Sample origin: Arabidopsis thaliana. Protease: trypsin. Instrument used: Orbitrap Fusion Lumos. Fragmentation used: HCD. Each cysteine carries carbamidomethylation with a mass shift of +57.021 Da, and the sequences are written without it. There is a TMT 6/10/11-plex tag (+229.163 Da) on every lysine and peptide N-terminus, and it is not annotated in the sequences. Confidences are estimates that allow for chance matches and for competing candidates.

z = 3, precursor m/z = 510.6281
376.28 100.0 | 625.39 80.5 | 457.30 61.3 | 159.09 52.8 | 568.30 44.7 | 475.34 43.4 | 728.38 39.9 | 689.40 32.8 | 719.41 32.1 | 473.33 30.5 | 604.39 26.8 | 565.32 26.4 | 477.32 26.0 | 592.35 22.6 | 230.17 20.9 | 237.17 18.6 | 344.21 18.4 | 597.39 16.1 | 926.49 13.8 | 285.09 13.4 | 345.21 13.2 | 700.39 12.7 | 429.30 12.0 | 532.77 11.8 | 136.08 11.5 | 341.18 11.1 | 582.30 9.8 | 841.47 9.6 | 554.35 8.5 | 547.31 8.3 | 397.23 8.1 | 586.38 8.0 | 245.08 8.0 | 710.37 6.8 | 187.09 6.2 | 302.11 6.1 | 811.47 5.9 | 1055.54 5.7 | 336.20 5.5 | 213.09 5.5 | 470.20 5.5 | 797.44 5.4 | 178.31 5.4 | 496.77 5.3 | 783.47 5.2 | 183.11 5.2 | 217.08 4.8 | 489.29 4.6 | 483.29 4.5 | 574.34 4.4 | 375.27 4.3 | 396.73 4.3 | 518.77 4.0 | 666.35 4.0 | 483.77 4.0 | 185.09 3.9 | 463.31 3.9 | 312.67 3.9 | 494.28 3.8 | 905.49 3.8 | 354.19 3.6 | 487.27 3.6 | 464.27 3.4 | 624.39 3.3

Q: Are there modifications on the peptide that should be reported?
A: No, there is none to report.

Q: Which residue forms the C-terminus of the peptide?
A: Lysine (K).

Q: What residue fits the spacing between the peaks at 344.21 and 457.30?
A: Measured gap 113.09 versus residue mass 113.08: a match to leucine or isoleucine (L/I).

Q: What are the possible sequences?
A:
1) NLPAWDEVK, 0.99

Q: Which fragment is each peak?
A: Imm-W at 159.09, internal DE-28 at 217.08, whole tag at 230.17, internal DE at 245.08, internal WD at 302.11, b1 at 344.21, y1 at 376.28, a2 at 429.30, b2 at 457.30, internal PAWD at 470.20, y2 at 475.34, b3 at 554.35, y3-18 at 586.38, a4 at 597.39, y3 at 604.39, b4 at 625.39, y4 at 719.41, a5 at 783.47, b5 at 811.47, y5 at 905.49, b6 at 926.49, b7 at 1055.54

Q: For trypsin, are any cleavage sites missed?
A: None.

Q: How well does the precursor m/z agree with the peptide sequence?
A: By calculation the m/z is 510.6291, which means an error of -2.0 ppm.

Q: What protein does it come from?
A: Carboxyl-terminal-processing peptidase 1, chloroplastic (CTPA1, F4KHG6), residues 469 to 477; number of other genes with the same peptide: 2.

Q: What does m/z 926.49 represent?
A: The ion at m/z 926.49 is b6, corresponding to the first 6 residues (NLPAWD), charge 1+.